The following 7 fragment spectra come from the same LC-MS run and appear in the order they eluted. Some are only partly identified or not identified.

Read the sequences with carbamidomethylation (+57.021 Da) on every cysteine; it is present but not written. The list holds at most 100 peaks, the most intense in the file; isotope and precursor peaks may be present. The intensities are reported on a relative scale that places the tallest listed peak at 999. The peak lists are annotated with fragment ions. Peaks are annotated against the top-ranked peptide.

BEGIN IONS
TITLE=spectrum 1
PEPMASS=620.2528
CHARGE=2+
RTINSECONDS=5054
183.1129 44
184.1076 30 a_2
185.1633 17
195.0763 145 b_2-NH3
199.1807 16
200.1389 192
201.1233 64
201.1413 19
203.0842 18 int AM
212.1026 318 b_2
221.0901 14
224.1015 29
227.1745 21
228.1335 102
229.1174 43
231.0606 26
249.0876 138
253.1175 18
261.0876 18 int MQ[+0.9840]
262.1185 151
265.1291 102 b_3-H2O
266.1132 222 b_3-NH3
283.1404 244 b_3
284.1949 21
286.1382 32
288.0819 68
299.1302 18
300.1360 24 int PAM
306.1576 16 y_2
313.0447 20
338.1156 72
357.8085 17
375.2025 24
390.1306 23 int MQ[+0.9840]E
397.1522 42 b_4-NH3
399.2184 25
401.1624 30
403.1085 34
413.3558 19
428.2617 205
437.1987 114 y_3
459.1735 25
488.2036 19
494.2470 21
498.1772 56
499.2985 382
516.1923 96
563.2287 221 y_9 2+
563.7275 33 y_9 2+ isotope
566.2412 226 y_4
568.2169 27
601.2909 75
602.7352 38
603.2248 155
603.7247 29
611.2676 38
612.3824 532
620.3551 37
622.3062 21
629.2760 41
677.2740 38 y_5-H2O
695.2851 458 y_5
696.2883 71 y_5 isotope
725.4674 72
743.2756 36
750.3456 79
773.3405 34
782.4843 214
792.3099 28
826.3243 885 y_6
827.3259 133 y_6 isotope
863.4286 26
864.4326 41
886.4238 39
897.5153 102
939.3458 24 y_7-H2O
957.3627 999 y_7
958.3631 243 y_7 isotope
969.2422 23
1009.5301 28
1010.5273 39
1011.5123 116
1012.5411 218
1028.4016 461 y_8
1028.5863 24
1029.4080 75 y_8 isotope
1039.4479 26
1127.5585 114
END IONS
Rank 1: NPAMMQ[+0.9840]EMMR
Probability: 0.99
Formula: C48H82N14O16S4 | Precursor error: -0.5 ppm | Share of listed intensity explained: 55%

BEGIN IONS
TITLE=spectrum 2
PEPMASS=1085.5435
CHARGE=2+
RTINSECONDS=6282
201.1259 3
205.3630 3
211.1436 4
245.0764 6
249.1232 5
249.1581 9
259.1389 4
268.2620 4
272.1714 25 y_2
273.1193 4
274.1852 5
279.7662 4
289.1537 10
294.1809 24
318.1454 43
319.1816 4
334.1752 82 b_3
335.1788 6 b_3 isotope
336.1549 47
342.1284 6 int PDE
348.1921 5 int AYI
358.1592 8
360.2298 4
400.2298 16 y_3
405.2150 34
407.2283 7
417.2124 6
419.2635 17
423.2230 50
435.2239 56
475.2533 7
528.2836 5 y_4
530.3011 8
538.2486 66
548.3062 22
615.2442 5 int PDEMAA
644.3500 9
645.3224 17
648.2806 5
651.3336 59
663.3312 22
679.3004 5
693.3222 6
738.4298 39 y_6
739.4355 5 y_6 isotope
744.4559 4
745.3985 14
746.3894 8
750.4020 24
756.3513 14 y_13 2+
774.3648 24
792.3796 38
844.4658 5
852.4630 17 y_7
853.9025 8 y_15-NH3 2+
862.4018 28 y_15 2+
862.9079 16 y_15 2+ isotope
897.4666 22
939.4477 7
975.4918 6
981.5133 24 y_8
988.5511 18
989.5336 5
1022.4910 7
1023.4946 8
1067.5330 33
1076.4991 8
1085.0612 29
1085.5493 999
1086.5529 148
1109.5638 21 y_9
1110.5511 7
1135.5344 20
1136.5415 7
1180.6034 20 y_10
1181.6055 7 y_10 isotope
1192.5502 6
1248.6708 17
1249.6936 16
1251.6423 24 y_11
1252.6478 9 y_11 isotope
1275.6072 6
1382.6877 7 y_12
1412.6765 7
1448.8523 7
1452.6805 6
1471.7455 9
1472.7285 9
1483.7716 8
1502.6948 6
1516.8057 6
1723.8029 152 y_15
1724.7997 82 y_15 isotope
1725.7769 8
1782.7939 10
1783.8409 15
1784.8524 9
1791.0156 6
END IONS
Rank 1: VAYIPDEMAAQQ[+0.9840]NPLQQPR
Probability: 0.95
Formula: C94H148N26O31S | Precursor error: +9.2 ppm | Share of listed intensity explained: 22%

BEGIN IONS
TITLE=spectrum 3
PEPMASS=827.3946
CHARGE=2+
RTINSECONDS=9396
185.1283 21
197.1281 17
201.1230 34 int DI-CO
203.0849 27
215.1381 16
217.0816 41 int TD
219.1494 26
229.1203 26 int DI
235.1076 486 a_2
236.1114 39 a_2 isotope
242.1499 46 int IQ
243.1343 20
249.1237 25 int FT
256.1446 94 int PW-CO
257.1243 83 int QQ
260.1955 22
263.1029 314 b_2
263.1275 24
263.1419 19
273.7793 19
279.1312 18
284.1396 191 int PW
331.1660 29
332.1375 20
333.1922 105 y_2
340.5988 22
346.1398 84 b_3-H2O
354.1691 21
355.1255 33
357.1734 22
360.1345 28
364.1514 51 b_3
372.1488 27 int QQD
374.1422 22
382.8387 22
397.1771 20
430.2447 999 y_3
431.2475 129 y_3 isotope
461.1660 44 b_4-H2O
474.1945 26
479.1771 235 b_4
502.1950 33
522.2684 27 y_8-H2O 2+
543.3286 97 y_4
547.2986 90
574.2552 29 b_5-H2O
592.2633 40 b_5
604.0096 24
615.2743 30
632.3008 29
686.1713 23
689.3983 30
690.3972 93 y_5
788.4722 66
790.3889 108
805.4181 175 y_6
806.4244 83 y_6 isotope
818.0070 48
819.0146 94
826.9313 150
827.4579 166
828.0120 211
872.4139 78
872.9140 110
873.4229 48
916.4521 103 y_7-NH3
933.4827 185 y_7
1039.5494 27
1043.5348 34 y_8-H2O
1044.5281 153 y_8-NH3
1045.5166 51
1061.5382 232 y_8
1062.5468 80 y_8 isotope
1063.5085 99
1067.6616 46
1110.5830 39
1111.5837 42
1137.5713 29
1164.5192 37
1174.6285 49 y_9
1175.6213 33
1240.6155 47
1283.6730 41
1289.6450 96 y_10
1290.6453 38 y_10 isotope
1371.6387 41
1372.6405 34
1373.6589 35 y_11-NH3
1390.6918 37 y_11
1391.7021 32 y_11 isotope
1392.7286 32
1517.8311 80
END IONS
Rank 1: DFTDIQQDFLPWK as its M+1 isotope
Probability: 0.90
Formula: C78H109N17O23 | Share of listed intensity explained: 65%

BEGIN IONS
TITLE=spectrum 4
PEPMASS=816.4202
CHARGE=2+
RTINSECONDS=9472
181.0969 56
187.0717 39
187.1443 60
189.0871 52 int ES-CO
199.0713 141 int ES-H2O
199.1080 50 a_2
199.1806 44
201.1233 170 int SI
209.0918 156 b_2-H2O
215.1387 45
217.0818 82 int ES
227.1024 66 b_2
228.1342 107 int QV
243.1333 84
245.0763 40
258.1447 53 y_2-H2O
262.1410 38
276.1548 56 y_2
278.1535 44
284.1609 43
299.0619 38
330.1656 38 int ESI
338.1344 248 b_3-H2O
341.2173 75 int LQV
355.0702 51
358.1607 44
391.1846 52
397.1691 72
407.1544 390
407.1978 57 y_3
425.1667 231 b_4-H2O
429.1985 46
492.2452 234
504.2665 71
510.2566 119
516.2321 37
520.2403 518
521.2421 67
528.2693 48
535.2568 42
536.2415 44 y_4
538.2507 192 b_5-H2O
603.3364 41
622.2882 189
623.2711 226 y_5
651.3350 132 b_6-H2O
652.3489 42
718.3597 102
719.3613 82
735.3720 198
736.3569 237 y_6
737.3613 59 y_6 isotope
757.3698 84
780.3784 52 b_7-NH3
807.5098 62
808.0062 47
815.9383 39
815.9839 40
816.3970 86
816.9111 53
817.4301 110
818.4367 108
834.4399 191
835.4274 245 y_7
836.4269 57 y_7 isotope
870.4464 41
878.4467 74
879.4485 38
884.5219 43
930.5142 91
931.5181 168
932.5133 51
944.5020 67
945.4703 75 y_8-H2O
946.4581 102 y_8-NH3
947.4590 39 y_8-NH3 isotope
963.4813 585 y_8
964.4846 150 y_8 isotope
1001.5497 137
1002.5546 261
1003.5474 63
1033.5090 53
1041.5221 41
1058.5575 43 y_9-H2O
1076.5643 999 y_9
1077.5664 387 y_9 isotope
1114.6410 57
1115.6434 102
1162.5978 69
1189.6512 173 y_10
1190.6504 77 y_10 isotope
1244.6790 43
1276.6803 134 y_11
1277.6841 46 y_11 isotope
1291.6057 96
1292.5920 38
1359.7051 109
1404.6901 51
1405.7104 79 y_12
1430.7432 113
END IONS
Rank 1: EPESILQVLSQ[+0.9840]MEK
Probability: 0.55
Competing matches: EPESILQ[+0.9840]VLSQMEK [0.45]

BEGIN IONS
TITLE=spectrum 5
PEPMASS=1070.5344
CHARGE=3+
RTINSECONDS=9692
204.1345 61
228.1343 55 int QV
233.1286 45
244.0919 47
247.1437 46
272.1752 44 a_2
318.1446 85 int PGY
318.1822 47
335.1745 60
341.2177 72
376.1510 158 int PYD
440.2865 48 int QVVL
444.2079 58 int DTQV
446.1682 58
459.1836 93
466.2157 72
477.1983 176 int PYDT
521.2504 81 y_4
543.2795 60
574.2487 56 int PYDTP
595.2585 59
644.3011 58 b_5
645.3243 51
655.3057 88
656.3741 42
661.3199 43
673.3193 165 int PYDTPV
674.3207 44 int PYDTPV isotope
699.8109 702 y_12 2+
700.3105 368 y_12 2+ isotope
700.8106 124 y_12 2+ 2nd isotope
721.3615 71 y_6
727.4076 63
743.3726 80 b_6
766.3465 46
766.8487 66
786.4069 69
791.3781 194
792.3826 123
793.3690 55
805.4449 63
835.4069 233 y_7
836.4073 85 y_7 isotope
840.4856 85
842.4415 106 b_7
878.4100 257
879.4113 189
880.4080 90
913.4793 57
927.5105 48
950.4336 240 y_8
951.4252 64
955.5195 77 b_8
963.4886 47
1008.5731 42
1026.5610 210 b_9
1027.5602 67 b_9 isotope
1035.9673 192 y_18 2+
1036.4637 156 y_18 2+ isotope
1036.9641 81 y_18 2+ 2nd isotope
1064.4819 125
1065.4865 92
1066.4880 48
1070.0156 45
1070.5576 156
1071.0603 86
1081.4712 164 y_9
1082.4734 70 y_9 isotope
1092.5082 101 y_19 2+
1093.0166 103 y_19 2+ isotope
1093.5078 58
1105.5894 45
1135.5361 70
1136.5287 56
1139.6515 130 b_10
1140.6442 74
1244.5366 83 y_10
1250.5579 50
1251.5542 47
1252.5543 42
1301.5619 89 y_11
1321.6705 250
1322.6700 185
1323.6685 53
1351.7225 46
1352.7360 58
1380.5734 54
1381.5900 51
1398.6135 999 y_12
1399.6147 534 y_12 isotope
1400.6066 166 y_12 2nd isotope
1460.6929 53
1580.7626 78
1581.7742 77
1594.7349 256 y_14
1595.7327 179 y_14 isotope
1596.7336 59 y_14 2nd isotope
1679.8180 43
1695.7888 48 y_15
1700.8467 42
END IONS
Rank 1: WIDTQVVLALPYDTPVPGYMN[+0.9840]NTVNTMR
Probability: 0.98
Formula: C144H221N35O44S2 | Precursor error: +7.5 ppm | Share of listed intensity explained: 60%

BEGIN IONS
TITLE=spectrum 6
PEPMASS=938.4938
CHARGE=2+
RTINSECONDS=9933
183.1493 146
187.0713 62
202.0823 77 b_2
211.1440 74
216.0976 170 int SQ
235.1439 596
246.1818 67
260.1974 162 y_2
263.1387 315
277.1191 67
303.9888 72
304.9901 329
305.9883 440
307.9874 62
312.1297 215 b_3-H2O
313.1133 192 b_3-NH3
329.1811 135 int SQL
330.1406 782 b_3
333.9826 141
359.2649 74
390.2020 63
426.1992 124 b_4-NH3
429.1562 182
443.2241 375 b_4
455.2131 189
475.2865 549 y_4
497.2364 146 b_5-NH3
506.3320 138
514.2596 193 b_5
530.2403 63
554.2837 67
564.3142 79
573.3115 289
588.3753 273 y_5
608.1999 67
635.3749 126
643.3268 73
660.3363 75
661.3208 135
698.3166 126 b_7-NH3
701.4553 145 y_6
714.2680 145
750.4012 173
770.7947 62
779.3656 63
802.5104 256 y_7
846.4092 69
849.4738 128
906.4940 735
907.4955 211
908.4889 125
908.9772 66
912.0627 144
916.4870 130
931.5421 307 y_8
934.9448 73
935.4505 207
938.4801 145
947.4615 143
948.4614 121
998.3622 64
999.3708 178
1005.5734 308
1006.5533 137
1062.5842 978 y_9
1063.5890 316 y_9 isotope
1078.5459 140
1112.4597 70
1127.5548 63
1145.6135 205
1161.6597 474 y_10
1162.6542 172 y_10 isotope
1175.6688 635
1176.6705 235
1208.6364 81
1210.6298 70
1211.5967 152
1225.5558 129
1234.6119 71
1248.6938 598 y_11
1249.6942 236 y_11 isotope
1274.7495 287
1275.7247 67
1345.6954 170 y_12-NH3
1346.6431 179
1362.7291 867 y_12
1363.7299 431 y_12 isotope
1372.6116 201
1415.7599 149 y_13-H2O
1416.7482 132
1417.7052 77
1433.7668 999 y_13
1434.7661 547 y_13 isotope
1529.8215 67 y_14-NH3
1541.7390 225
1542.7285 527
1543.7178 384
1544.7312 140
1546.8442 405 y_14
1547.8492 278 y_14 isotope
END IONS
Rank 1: NSQLANSVMQ[+0.9840]TLLSQLK
Probability: 0.99
Formula: C79H138N22O28S | Precursor error: -2.2 ppm | Share of listed intensity explained: 49%

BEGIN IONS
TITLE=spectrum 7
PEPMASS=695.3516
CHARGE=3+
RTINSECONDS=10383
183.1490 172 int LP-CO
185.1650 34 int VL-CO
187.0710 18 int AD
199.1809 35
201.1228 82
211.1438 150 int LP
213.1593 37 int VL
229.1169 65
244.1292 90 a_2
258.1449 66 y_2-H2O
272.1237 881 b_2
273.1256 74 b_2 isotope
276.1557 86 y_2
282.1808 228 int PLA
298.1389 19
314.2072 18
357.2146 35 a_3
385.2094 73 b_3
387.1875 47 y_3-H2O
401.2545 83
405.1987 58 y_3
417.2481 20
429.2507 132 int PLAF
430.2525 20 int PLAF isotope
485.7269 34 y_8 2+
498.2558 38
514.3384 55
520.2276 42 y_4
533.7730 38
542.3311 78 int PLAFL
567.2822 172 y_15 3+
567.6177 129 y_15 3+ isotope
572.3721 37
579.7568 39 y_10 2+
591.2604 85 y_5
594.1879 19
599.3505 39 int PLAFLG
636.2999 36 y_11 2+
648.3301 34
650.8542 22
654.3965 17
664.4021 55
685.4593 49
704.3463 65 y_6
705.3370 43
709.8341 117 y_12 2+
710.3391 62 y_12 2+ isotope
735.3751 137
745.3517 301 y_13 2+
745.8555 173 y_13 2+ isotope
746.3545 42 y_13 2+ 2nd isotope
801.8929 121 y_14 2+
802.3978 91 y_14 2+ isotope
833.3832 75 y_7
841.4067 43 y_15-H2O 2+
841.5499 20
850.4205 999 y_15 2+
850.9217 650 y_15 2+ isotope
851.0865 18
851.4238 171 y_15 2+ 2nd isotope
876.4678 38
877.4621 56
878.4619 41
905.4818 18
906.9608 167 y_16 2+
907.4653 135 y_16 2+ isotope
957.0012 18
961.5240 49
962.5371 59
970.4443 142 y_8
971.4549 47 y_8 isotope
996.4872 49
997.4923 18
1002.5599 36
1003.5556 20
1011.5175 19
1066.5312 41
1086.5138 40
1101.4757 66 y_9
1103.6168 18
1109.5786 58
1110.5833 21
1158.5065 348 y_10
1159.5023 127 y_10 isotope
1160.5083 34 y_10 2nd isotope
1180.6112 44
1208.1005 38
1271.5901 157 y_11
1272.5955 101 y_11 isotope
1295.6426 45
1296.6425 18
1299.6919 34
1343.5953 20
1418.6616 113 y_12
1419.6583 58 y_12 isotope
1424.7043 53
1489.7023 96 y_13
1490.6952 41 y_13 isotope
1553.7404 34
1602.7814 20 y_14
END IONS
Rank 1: [+43.0058]-EVLPLAFLGMHEIADEEK
Probability: 0.99
Formula: C93H146N22O30S | Precursor error: +1.6 ppm | Share of listed intensity explained: 81%

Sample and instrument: Sample origin: Homo sapiens. Conditions of this sample: run type: fraction series; material: cell lysate tryptic digest; method: 2D SCX-RP UHPLC-MS/MS, long gradients; fraction: SCX 20 mM salt step. The digesting enzyme was trypsin. These are HCD spectra.